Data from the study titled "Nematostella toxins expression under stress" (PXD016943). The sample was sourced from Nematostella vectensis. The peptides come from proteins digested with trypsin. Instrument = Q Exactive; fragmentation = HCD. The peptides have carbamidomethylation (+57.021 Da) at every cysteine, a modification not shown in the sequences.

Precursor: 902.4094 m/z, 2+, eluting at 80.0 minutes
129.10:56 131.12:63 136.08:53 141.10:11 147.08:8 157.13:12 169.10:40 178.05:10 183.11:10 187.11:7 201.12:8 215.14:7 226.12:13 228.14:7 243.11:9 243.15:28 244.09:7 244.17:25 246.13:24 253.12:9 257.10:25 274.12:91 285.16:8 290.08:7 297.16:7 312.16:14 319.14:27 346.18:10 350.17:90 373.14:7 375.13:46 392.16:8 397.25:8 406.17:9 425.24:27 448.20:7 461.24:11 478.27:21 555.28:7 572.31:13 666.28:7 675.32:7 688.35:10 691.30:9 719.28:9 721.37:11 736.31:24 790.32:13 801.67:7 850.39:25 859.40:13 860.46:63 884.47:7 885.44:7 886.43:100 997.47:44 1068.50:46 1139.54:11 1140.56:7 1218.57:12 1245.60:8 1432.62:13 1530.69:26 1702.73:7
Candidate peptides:
* LCYNNAAFEENKPAY: high, 99%
Modified residues: only the fixed ones | Elemental formula: C80H114N20O26S | Mass error: +6.0 ppm | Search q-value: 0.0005 | Taxon: Nematostella vectensis | Measured neutral mass: 1802.804 Da | Specificity: one end was not made by the enzyme | Order not fixed by the main ion series: L1-C2, Y3-N5, E9-N11, A14-Y15
Assignments: 136.08 (imm Y), 246.13 (a2), 253.12 (y2), 274.12 (b2), 350.17 (y3), 373.14 (internal-EEN), 392.16 (internal-YNN), 461.24 (y4-NH3), 478.27 (y4), 675.32 (y12-H2O(2+)), 719.28 (b6-NH3), 736.31 (b6), 790.32 (b7-NH3), 850.39 (y7), 997.47 (y8), 1068.50 (y9), 1139.54 (y10), 1530.69 (y13)